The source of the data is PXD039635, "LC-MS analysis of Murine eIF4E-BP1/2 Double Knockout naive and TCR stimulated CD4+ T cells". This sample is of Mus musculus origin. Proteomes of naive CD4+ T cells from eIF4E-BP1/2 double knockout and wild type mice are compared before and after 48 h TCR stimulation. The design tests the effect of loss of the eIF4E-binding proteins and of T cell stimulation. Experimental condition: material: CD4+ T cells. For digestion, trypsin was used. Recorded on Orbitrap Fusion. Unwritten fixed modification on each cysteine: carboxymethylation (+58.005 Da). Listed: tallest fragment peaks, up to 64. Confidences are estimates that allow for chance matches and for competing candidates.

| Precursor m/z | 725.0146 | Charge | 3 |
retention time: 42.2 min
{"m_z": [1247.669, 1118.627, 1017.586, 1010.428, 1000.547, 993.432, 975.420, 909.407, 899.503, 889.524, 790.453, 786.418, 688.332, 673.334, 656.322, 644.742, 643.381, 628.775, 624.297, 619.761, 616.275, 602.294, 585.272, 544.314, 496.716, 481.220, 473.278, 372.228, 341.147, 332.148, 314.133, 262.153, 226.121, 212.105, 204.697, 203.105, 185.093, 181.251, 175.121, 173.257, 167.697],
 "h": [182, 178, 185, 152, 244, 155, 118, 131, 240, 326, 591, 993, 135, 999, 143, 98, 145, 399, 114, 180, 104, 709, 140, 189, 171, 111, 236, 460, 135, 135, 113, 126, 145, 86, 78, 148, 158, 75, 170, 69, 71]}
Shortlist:
  QGHADQGSAGTYTLIAPNESR (90%)
Elemental formula: C90H141N29O34
Mass error: +1.1 ppm
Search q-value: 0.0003
From protein: Epithelial-stromal interaction protein 1 (Epsti1, Q8VDI1)
Residues: 53-73
Precursor neutral mass: 2172.022 Da
Stretches of unproven order: Q1-T11, P17-E19
Matched peaks:
175.121 y1+
212.105 PN internal
262.153 y2+
341.147 PNE internal
496.716 b11-H2O++
585.272 y5-NH3+
602.294 y5+
628.775 b13-H2O++
673.334 y6+
786.418 y7+
899.503 y8+
1000.547 y9+
1010.428 b11+